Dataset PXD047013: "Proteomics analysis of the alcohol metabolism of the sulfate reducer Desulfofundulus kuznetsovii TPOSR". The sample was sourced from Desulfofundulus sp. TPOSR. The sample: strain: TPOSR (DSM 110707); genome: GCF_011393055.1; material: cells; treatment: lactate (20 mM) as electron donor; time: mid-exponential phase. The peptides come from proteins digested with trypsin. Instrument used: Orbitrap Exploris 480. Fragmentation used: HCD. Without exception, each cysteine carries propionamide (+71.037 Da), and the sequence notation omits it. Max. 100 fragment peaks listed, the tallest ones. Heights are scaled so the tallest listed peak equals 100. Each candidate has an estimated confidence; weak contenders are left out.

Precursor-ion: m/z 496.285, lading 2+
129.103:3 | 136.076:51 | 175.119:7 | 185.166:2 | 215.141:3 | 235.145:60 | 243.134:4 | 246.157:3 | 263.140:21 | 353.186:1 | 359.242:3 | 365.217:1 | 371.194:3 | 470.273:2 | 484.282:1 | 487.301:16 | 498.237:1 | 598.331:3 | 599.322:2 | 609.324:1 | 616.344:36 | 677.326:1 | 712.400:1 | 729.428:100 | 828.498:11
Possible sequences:
  YVIEQLAR - favoured
  YVLEQLAR - outside chance
I/L variants: identical fragment masses.
Measured neutral mass: 990.555 Da
Fragment ions (first sequence): 136.08 is imm. Y | 175.12 is y1 | 215.14 is internal IE-CO | 235.15 is a2 | 243.13 is internal IE | 246.16 is y2 | 263.14 is b2 | 353.19 is internal IEQ-H2O | 359.24 is y3 | 365.22 is y6++ | 371.19 is internal IEQ | 470.27 is y4-NH3 | 484.28 is internal IEQL | 487.30 is y4 | 598.33 is y5-H2O | 599.32 is y5-NH3 | 616.34 is y5 | 712.40 is y6-NH3 | 729.43 is y6 | 828.50 is y7